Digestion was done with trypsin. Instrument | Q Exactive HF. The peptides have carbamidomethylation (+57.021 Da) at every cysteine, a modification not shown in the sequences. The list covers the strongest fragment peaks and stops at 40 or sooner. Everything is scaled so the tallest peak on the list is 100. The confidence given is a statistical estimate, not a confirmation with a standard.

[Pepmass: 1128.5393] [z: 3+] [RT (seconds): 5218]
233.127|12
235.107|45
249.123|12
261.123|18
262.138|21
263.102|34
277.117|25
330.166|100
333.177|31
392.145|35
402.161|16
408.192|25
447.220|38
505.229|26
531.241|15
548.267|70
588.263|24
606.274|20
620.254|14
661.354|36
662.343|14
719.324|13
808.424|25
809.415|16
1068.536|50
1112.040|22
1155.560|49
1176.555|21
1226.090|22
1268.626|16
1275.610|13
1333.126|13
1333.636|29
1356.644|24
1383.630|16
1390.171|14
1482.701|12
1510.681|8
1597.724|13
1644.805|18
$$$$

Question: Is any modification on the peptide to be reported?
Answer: No modifications to list.

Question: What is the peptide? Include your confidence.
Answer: TLDFELDVVEGMQFDRGYLSPYFITNADK (confidence 99%)

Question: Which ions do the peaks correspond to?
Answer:
b3: 330.166
y5: 548.267
y9: 1068.536
y10: 1155.560
int. DF-CO: 235.107
y4: 447.220
y6: 661.354
int. DFE: 392.145
int. DF: 263.102
y3: 333.177
y23^2 iso1: 1333.636
int. LDFE: 505.229
y7: 808.424
int. FE: 277.117
int. PYF: 408.192
b5-H2O: 588.263
y19^2: 1112.040
y21^2: 1226.090
y20^2: 1176.555
y2: 262.138
b5: 606.274
y14: 1644.805
int. PY: 261.123
int. TNAD: 402.161
y5-NH3: 531.241
y23^2: 1333.126
y22^2: 1275.610
int. FE-CO: 249.123
int. PY-CO: 233.127

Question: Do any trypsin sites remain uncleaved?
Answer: The enzyme failed to cut after R16, giving a count of 1.